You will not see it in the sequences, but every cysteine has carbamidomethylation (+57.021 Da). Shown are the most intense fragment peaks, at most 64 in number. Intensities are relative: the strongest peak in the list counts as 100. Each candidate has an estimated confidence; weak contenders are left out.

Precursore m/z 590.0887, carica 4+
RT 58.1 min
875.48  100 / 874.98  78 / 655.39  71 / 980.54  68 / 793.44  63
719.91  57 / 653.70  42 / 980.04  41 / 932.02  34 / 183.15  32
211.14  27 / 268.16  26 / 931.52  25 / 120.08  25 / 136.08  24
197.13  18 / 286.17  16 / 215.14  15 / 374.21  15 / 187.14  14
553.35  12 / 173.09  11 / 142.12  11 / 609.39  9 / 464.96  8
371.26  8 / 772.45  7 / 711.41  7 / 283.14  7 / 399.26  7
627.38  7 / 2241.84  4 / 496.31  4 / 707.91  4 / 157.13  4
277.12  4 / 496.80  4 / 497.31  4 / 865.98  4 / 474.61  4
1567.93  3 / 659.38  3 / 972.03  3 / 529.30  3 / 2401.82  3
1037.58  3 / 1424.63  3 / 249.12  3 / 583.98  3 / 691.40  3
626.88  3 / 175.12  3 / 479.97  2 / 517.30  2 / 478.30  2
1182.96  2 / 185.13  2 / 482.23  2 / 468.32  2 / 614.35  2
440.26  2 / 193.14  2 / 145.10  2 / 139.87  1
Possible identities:
- ITALPLYFEGFLLIKRSGYR (prob. 99%)
Mods: none | Elemental formula: C114H177N27O27 | Calculated monoisotopic mass: 2356.3307 Da | Backbone bonds with an ion: 14 of 19 | Order taken from the database: I1-T2, I14-R16, S17-Y19
Annotation:
120.08 → imm. F
136.08 → imm. Y
145.10 → TA-CO internal
157.13 → AL-CO internal
173.09 → TA internal
175.12 → y1+
183.15 → LP-CO internal
185.13 → AL internal
187.14 → a2+
197.13 → b2-H2O+
211.14 → LP internal
215.14 → b2+
249.12 → FE-CO internal
268.16 → b3-H2O+
277.12 → FE internal
286.17 → b3+
371.26 → a4+
374.21 → PLY internal
399.26 → b4+
440.26 → y7++
468.32 → a5+
478.30 → b5-H2O+
482.23 → y4+
496.31 → b5+
496.80 → y8++
497.31 → y8++ isotope
529.30 → y13+++
553.35 → y9++
609.39 → b6+
626.88 → y10++
653.70 → y16+++
655.39 → y11++
719.91 → y12++
772.45 → b7+
793.44 → y13++
865.98 → y14-H2O++
874.98 → y14++
875.48 → y14++ isotope
931.52 → y15++
932.02 → y15++ isotope
980.04 → y16++
980.54 → y16++ isotope

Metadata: Sampled organism(s): Homo sapiens. The protease used was trypsin. Which fragmentation method? HCD.